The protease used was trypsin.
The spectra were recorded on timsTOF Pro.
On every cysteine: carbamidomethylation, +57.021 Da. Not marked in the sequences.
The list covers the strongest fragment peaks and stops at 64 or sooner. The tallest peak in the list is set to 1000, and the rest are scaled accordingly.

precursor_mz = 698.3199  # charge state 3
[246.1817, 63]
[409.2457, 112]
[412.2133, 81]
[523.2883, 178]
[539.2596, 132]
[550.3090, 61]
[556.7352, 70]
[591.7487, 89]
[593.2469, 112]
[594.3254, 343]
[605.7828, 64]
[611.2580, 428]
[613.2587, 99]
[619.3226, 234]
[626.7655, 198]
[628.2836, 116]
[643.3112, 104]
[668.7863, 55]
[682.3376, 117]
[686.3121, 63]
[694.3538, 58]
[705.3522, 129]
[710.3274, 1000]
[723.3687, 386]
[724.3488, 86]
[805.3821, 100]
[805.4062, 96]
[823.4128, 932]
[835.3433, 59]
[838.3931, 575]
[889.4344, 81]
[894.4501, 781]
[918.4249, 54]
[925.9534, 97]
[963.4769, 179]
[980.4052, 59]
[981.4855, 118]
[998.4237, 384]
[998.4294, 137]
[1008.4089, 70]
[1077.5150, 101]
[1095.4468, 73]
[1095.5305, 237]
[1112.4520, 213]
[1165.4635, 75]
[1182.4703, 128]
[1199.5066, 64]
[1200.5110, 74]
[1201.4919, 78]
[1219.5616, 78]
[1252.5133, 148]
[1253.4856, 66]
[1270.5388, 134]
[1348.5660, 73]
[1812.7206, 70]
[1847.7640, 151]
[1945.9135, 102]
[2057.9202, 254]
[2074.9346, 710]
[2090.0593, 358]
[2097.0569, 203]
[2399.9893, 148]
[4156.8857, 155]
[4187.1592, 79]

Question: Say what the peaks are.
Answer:
mz,ion
246.1817,y2
409.2457,y3
412.2133,b7++
523.2883,y4
539.2596,b10-H2O++
556.7352,y9++
591.7487,y10-NH3++
593.2469,b5-H2O
594.3254,y5
611.2580,b5
626.7655,y11-H2O++
628.2836,b11++
682.3376,a6
705.3522,y6-H2O
710.3274,b6
723.3687,y6
805.4062,b7-H2O
823.4128,b7
838.3931,y7
894.4501,b8
963.4769,b9-H2O
980.4052,y8-H2O
981.4855,b9
998.4237,y8
1077.5150,b10-H2O
1095.4468,y9-NH3
1095.5305,b10
1182.4703,y10-NH3
1199.5066,y10
1200.5110,y10 isotope
1252.5133,y11-H2O
1270.5388,y11
1847.7640,b16
1945.9135,y17-H2O

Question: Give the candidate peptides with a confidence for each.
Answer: EAHLCVLASNCDEANYVK - 0.99